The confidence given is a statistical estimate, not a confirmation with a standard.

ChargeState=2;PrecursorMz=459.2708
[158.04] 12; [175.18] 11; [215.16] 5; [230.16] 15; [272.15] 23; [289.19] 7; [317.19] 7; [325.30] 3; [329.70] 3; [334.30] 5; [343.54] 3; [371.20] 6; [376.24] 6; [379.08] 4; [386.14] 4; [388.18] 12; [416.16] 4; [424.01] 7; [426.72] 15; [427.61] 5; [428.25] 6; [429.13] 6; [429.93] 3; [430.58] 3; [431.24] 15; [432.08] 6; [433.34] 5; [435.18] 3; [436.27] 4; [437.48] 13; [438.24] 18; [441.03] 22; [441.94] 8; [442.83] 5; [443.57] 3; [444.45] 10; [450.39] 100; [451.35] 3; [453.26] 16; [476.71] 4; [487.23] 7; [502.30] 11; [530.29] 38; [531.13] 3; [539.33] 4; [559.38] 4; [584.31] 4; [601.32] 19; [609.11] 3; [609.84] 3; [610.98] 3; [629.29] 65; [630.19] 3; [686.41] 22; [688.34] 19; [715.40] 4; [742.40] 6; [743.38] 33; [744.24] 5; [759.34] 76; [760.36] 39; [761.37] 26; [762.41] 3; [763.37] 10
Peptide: (+229.16)-SNVVGGR (0.99)
Modifications: a TMT 6/10/11-plex tag on the N-terminus | Elemental formula: C35[13C]4H69N12[15N]O12 | Calculated monoisotopic mass: 916.5293 Da | Matched intensity: 50% | Protein's organism: Rattus norvegicus | Observed mass: 916.527 Da
Ions assigned:
450.39  p-H2O++
629.29  b4
530.29  b3
743.38  b6
272.15  y3-NH3
686.41  b5
601.32  y6
431.24  b2
388.18  y4
158.04  y1-NH3
502.30  a3
175.18  y1
487.23  y5
317.19  b1
432.08  b2 13C
371.20  y4-NH3
215.16  y2-NH3
744.24  b6 13C
715.40  a6
584.31  y6-NH3
630.19  b4 13C
531.13  b3 13C

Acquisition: Species of origin: Rattus norvegicus. Recorded for this sample: strain: Han Wistar (RjHan:WI); time: 12 weeks on diet; diet: CDAA and CSAA animals mixed in one TMT plex. For digestion, trypsin was used. Spectra from Orbitrap Fusion Lumos, fragmentation method CID. Fragment m/z values are accurate only to about 0.5.